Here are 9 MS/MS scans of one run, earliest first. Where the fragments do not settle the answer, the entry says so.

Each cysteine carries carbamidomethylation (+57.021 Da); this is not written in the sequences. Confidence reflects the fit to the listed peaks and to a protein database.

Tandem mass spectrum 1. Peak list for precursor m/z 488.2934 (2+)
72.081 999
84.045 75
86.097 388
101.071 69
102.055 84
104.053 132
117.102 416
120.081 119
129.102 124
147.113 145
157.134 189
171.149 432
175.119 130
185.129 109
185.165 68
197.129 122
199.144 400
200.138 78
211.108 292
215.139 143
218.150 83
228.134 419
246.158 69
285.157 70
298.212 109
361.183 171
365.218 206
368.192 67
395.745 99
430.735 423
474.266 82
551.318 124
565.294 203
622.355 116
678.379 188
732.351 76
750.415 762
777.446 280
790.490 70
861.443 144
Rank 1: VVVLTTSTR
Confidence: weak
Runners-up: none
Annotation: 72.081 is immonium V, 171.149 is a2, 199.144 is b2, 86.097 is immonium L/I, 777.446 is y7, 565.294 is y5, 678.379 is y6, 175.119 is y1, 298.212 is b3
Likely interfering peptide: VQGAASVFAK/2 at m/z 489.27, with 147.113 is y1, 218.150 is y2, 228.134 is b2, 285.157 is b3, 365.218 is y3, 551.318 is y5, 622.355 is y6, 750.415 is y8

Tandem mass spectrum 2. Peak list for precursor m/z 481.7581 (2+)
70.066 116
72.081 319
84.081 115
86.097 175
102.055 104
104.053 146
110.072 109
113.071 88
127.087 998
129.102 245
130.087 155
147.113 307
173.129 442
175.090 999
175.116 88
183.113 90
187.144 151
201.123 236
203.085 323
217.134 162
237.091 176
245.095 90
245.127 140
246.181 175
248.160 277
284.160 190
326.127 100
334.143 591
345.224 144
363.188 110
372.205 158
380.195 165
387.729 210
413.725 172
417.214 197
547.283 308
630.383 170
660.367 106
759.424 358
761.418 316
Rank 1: GMHLYLTK
Confidence: moderate
Runners-up: AMEGDVIVK via the M+1 peak (very weak)
Annotation (top candidate): 147.113 is y1, 248.160 is y2, 129.102 is y1-H2O, 387.729 is y6^2, 86.097 is immonium L/I, 130.087 is y1-NH3, 104.053 is immonium M, 84.081 is immonium K-NH3, 110.072 is immonium H, 326.127 is b3

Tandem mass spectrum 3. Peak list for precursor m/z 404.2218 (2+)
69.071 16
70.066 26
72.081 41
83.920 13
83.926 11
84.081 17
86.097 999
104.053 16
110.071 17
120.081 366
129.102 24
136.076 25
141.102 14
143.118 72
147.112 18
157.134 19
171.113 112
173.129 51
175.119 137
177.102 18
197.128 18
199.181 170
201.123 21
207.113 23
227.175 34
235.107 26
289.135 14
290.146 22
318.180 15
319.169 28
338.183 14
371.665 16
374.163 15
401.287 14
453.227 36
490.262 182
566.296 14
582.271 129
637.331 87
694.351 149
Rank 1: LGFSLDR
Confidence: moderate
Runners-up: none
Annotation: 86.097 is immonium L/I, 120.081 is immonium F, 490.262 is y4, 694.351 is y6, 175.119 is y1, 171.113 is b2, 637.331 is y5, 143.118 is a2, 173.129 is internal SL-CO, 319.169 is y5^2, 235.107 is internal FS, 207.113 is internal FS-CO, 290.146 is y2, 201.123 is internal SL, 318.180 is b3

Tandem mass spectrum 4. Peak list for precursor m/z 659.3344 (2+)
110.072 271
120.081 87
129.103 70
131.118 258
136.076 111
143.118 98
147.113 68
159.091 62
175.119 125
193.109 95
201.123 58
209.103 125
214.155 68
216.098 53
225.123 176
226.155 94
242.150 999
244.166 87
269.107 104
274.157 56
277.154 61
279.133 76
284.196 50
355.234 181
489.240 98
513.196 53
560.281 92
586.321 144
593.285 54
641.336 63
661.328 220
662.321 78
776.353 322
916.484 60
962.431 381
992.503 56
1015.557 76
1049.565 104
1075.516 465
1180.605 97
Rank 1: LQIWDTAGQER via the M+1 peak
Confidence: strong
Runners-up: none
Order not shown by the fragments: L1-Q2, G8-E10
Annotation: 242.150 is b2, 1075.516 is y9, 962.431 is y8, 776.353 is y7, 661.328 is y6, 355.234 is b3, 225.123 is b2-NH3, 175.119 is y1, 489.240 is y4, 560.281 is y5, 214.155 is a2, 159.091 is immonium W, 593.285 is y10-H2O^2

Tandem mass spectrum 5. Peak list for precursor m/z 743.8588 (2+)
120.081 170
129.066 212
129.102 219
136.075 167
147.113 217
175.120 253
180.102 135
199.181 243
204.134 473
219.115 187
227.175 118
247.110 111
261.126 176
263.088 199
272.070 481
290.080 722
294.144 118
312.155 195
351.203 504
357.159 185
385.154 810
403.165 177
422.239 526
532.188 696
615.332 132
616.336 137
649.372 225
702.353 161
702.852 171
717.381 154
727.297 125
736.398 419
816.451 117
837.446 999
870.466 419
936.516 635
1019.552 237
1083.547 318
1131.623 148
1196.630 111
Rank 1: no confident match

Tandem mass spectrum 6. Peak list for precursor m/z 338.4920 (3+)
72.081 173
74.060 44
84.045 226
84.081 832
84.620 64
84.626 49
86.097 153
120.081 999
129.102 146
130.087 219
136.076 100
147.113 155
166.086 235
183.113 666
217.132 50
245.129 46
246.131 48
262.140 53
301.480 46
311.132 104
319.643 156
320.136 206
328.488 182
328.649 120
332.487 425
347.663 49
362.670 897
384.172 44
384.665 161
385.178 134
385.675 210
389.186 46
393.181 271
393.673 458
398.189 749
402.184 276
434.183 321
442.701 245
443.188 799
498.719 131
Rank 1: IDTYCVDK
Confidence: very weak
Runners-up: none
Annotation: 84.081 is immonium K-NH3, 332.487 is precursor-H2O^3, 393.181 is y6^2, 130.087 is y1-NH3, 72.081 is immonium V, 384.665 is y6-NH3^2, 147.113 is y1, 86.097 is immonium L/I, 129.102 is y1-H2O, 136.076 is immonium Y, 262.140 is y2, 74.060 is y1^2, 384.172 is y6-H2O^2

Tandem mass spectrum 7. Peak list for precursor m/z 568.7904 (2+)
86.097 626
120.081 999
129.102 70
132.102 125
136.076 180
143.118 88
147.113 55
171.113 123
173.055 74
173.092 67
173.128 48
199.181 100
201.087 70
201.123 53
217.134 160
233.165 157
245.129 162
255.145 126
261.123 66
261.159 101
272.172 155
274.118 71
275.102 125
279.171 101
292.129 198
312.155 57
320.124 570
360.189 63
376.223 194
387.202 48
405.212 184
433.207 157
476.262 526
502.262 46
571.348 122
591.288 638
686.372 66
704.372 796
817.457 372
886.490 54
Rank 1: unknown

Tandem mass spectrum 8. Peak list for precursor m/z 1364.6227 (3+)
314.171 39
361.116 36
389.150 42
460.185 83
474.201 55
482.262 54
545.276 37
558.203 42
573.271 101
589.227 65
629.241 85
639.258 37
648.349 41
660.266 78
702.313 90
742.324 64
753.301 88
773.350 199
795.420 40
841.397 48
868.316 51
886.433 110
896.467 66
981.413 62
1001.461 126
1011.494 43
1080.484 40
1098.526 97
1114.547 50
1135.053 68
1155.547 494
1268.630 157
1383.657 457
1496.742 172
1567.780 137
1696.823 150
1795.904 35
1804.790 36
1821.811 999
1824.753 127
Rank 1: unknown

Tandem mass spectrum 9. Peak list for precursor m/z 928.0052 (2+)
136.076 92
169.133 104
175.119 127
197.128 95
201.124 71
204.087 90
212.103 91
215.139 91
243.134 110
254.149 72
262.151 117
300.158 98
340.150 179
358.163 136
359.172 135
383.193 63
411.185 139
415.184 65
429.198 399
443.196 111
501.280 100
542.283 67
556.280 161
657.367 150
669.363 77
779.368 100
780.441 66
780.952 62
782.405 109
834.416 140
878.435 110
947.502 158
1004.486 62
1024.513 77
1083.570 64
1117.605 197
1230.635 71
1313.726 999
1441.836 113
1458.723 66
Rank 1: EIDALPVGIIGECISLR
Confidence: very strong
Runners-up: none
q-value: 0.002; Protein's organism: Psylliodes chrysocephalus; Order not shown by the fragments: E1-I2, P6-V7, G8-I9, G11-L16
Annotation: 1313.726 is y12, 429.198 is b4, 1117.605 is y10, 340.150 is b3-H2O, 947.502 is y8, 657.367 is y12^2, 834.416 is y7, 411.185 is b4-H2O, 358.163 is b3, 175.119 is y1, 243.134 is b2, 169.133 is internal PV-CO, 300.158 is internal IDA, 197.128 is internal PV, 215.139 is a2, 254.149 is internal PVG, 201.124 is internal IS, 542.283 is b5

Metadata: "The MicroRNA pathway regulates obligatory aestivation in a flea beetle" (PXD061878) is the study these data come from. Organism: Psylliodes chrysocephalus. Recorded for this sample: material: whole body, adult females (pool of 4). The digesting enzyme was trypsin. Fragmentation by HCD; spectra measured on Q Exactive.